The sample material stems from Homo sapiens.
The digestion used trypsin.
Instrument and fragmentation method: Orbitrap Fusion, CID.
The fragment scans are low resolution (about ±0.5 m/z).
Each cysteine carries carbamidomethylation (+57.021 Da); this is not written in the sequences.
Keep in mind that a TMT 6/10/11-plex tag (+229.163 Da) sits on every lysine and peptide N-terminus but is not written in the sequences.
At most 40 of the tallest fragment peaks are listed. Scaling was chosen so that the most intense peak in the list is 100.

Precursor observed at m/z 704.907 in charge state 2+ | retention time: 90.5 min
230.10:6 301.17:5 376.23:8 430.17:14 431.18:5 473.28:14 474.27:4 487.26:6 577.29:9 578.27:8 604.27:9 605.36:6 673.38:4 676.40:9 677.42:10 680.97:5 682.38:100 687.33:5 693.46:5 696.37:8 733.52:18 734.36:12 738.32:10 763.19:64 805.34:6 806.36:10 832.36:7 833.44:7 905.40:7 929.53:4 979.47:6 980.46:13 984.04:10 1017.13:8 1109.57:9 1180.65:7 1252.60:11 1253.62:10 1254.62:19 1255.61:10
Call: AEEVFEVK 0.65 or ISSSEGRSK 0.05
The fragments do not clearly separate these candidates.
Interpreted peaks for the first candidate:
230.10 6 none
301.17 5 b(1)+
376.23 8 y(1)+
430.17 14 b(2)+
431.18 5 b(2)+ M+1
473.28 14 none
474.27 4 none
487.26 6 none
577.29 9 none
578.27 8 none
604.27 9 y(3)+
605.36 6 none
673.38 4 none
676.40 9 none
677.42 10 none
680.97 5 none
682.38 100 none
687.33 5 none
693.46 5 none
696.37 8 none
733.52 18 y(4)-H2O+
734.36 12 none
738.32 10 none
763.19 64 none
805.34 6 b(5)+
806.36 10 none
832.36 7 y(5)-H2O+
833.44 7 y(5)-NH3+
905.40 7 none
929.53 4 none
979.47 6 y(6)+
980.46 13 none
984.04 10 none
1017.13 8 none
1109.57 9 none
1180.65 7 none
1252.60 11 none
1253.62 10 none
1254.62 19 none
1255.61 10 none